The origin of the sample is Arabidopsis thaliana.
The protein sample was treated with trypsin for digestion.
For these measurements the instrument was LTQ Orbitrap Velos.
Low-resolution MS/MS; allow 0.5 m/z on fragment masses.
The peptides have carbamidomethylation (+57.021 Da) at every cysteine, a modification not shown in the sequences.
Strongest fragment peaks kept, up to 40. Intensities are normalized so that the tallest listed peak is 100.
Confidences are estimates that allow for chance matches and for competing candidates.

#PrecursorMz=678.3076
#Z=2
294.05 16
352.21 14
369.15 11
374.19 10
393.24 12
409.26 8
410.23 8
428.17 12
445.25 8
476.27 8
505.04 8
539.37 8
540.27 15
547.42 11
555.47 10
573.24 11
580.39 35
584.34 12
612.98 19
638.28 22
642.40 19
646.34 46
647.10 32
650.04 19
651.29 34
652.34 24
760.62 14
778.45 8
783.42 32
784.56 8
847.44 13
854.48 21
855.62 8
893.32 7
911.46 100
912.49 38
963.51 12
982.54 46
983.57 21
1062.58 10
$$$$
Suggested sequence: MGGQAGADQFVM(ox)K (prob. 0.99)
Modified residues: oxidation on M12; Molecular formula: C56H90N16O19S2; Error: -0.2 ppm; Intensity explained: 54%; Backbone bonds with an ion: 9 of 12; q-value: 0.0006; Precursor neutral mass: 1354.601 Da; Stretches of unproven order: G3-Q4, D8-Q9, M12-K13
Labelled peaks:
- 911.46: y8
- 982.54: y9
- 912.49: y8 M+1
- 783.42: y6
- 854.48: y7
- 983.57: y9 M+1
- 612.98: y12++
- 294.05: y2
- 540.27: y4
- 584.34: y11++
- 393.24: y3
- 963.51: b10
- 428.17: b5-NH3
- 573.24: b7
- 374.19: b4
- 1062.58: b11
- 445.25: b5
- 784.56: y6 M+1
- 855.62: y7 M+1
- 893.32: y8-H2O